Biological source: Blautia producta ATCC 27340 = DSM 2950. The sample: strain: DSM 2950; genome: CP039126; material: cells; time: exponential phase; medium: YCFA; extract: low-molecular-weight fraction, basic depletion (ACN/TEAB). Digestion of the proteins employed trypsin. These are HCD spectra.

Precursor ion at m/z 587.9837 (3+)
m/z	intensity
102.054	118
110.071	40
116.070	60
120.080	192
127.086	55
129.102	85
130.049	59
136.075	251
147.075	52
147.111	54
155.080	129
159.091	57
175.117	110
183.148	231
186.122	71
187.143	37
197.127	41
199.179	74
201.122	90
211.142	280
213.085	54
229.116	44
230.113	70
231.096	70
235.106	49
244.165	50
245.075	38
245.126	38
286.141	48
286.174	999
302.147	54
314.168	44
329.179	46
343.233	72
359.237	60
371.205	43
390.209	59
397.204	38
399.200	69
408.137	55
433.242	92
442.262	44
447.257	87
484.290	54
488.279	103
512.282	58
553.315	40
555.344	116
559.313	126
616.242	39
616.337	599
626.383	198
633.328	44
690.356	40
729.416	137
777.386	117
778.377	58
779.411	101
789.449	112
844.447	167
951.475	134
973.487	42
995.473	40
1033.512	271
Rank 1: KAELIAYEDLGAEALR
Chance of being right: 99%
PTMs: none | Precursor mass error: -0.9 ppm | Intensity explained: 38% | Bond coverage: 12 of 15 | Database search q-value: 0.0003 | Taxon: Blautia producta | Neutral mass: 1760.929 Da
Peak annotations: 102.054 -> Imm-E, 136.075 -> Imm-Y, 175.117 -> y1, 314.168 -> internal AEL, 329.179 -> b3, 359.237 -> y3, 408.137 -> internal YED, 442.262 -> b4, 488.279 -> y4, 555.344 -> b5, 559.313 -> y5, 616.337 -> y6, 626.383 -> b6, 729.416 -> y7, 789.449 -> b7, 844.447 -> y8, 973.487 -> y9, 1033.512 -> b9